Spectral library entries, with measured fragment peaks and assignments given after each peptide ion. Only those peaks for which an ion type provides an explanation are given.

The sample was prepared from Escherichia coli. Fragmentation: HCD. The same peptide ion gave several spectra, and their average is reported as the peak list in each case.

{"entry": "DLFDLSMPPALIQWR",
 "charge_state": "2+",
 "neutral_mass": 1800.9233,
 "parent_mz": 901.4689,
 "mz_values": [159.092, 175.120, 201.124, 229.119, 235.109, 263.104, 298.141, 316.152, 489.260, 490.789, 491.215, 602.342, 604.301, 673.322, 883.518, 963.543, 980.571, 1111.613, 1198.645, 1311.725, 1426.749],
 "intensity_values": [25, 73, 160, 179, 25, 55, 45, 25, 46, 64, 108, 27, 31, 46, 65, 57, 999, 145, 225, 41, 43],
 "assignment": ["imm W", "y1+", "a2+", "b2+", "int(FD-CO)", "int(FD)", "int(DLS-H2O)", "int(DLS)", "y3+", "y8++", "b4+", "y4+", "b5+", "b6-H2O+", "y7+", "y8-NH3+", "y8+", "y9+", "y10+", "y11+", "y12+"]}
Reliability: almost certain